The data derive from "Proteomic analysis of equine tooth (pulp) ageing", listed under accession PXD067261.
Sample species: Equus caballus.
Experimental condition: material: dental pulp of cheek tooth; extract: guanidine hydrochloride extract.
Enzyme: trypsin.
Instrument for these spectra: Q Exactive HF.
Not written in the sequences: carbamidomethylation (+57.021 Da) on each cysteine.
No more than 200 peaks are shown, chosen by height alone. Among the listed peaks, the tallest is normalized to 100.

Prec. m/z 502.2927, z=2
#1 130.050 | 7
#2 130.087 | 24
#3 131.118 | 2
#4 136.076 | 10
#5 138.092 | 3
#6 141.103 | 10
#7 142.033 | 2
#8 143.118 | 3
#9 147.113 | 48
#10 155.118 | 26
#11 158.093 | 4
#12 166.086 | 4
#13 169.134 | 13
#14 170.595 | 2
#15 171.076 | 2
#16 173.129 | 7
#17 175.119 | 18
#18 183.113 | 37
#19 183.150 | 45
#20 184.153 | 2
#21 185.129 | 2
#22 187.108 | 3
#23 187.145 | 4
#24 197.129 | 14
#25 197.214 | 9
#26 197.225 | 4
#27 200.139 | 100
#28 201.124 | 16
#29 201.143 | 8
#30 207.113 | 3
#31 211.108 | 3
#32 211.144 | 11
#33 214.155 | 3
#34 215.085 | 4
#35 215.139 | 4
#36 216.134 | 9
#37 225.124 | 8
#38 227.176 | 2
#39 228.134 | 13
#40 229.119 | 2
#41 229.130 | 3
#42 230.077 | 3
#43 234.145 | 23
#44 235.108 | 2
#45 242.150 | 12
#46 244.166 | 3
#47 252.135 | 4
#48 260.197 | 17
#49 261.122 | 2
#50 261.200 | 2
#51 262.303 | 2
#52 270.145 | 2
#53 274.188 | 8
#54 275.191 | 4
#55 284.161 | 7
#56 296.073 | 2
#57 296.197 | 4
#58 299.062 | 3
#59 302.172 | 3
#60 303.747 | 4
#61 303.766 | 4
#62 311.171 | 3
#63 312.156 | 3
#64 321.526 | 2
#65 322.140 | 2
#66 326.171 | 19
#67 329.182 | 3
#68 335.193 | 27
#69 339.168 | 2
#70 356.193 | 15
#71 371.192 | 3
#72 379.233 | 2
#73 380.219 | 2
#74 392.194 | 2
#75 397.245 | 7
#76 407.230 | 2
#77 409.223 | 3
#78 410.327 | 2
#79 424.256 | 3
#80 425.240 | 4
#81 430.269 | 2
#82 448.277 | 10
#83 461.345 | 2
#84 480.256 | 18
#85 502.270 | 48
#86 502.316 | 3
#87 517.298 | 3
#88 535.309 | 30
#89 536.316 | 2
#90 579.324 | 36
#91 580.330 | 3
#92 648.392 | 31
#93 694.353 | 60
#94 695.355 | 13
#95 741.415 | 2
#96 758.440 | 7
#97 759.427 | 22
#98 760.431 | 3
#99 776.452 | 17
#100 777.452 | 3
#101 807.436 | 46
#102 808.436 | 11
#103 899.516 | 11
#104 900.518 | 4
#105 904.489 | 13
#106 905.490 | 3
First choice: NLQLSLTSK - secure
Modifications: none; Calculated monoisotopic mass: 1002.5710 Da; Error: -0.1 ppm; Bond coverage: 7 of 8; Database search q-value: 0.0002; Protein match: Collagen alpha-3(VI) chain (COL6A3, A0A5F5PTP6); Order not shown by the fragments: N1-L2
Identified fragments:
130.09,y1-NH3
147.11,y1
200.14,a2
201.14,a2 isotope
211.11,b2-NH3
216.13,y2-H2O
228.13,b2
234.15,y2
284.16,int(SLT-H2O)
302.17,int(SLT)
311.17,int(QLS-H2O)
329.18,int(QLS)
335.19,y3
339.17,b3-NH3
356.19,b3
380.22,y7-NH3^2+
430.27,y4-H2O
448.28,y4
517.30,y5-H2O
535.31,y5
536.32,y5 isotope
648.39,y6
758.44,y7-H2O
759.43,y7-NH3
760.43,y7-NH3 isotope
776.45,y7
777.45,y7 isotope